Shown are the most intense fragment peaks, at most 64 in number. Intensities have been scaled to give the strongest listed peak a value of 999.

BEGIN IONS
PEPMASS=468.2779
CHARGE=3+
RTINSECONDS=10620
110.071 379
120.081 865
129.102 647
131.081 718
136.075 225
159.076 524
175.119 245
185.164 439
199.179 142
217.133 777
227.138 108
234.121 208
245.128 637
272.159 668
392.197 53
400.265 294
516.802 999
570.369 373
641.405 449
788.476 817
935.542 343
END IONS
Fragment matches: y(1) (175.119), y(3) (400.265), y(5) (570.369), y(6) (641.405), y(7) (788.476), y(8) (935.542), y(9) 2+ (516.802), b(2) (159.076), b(3) (272.159), a(2) (131.081), int. PF-CO (217.133), int. PF (245.128), int. PFF (392.197), F immonium (120.081)
First choice: SALVPFFAGIPKR (prob. 99%)
Formula: C68H107N17O15
Theoretical neutral mass: 1401.8133 Da
Explained intensity: 78%
Measured neutral mass: 1401.812 Da
Residues whose order the peaks leave open: S1-A2, G9-I10, P11-K12

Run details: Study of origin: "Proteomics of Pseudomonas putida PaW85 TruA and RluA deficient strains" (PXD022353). The specimen is from Pseudomonas putida KT2440. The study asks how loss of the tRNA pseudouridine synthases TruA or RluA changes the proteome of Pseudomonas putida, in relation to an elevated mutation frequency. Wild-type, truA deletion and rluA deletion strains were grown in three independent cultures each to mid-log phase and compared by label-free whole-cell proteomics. Recorded for this sample: strain: PaW85 (KT2440 isogenic); material: whole cells; genotype: truA deletion; medium: M9 glucose + casamino acids; time: mid-log phase. Digestion protease: trypsin. Instrument = LTQ Orbitrap XL.